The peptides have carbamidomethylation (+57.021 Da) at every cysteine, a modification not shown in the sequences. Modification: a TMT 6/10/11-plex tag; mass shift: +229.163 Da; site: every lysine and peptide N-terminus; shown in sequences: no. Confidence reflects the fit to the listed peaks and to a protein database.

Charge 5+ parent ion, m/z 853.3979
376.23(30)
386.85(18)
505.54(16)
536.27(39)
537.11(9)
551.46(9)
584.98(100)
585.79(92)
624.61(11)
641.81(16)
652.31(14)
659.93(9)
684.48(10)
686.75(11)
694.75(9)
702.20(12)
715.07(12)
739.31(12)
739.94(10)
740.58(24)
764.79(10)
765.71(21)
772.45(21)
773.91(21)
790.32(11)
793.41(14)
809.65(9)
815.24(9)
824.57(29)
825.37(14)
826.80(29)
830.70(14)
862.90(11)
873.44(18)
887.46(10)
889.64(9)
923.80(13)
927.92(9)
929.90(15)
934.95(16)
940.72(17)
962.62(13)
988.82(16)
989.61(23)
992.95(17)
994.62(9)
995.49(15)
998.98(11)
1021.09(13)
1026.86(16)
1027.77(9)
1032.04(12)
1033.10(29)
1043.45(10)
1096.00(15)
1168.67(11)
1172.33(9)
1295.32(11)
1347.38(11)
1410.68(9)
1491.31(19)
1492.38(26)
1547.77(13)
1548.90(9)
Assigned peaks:
376.23 y1+
772.45 y5+
386.85 y5++
873.44 y6+
536.27 y8++
1168.67 y9+
584.98 y9++
652.31 b4+
739.31 b5+
764.79 b12++
1491.31 b25++
1547.77 b26++
Putative peptide: GHDLSPLAS(ph)DILTNTSGS(ph)MDEGDDYLPPTTPAVEK isolated at M+1 (0.15); alternatively GHDLSPLAS(ph)DILTNTS(ph)GSMDEGDDYLPPTTPAVEK isolated at M+1 (0.10); alternatively GHDLS(ph)PLASDILTNTSGS(ph)MDEGDDYLPPTTPAVEK isolated at M+1 (0.10); alternatively GHDLS(ph)PLASDILTNTS(ph)GSMDEGDDYLPPTTPAVEK isolated at M+1 (0.10)

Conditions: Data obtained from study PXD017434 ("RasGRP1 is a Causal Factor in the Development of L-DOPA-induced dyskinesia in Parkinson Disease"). Species sampled: Mus musculus. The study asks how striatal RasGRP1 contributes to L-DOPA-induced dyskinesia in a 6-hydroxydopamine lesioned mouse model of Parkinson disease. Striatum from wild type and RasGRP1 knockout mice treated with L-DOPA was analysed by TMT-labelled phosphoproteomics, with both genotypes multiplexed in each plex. Striatum lysed in RIPA, acetone precipitated, reduced/alkylated, trypsin digested, TMT labelled and pooled; phosphopeptides enriched with Fe-NTA; nanoLC on PepMap C18 (240 min gradient), Orbitrap Fusion SPS-MS3. The protease used was trypsin. Measured on Orbitrap Fusion (CID). Low-resolution MS/MS; allow 0.5 m/z on fragment masses.